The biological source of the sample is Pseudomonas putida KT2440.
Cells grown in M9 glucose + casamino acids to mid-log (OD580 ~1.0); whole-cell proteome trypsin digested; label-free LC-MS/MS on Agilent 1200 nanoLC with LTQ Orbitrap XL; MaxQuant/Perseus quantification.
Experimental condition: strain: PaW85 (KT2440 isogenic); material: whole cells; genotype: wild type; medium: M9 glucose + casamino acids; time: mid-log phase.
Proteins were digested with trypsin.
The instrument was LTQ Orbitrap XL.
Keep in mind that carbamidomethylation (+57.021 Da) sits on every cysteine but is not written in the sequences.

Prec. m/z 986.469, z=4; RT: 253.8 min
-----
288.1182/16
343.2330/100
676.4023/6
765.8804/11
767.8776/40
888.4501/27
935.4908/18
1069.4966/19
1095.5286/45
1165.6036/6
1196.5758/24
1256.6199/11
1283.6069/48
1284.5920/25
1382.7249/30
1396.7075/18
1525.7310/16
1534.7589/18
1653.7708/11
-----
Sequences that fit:
1) LNFPDQDVACVTGEGSIQMNIQELSTCMQYGLPVK (confidence 90%)
Modifications: only the fixed ones
Protein: Acetolactate synthase (ilvI, Q88DY8)
Residues: 437-471
Protein's organism: Pseudomonas putida
Order not shown by the fragments: L1-Q22, E23-L24, M28-Q29, Y30-L32, P33-K35
Assigned peaks:
288.1182,internal-TGE
343.2330,y3
676.4023,y6
935.4908,y8
1095.5286,y9
1196.5758,y10
1283.6069,y11
1525.7310,y13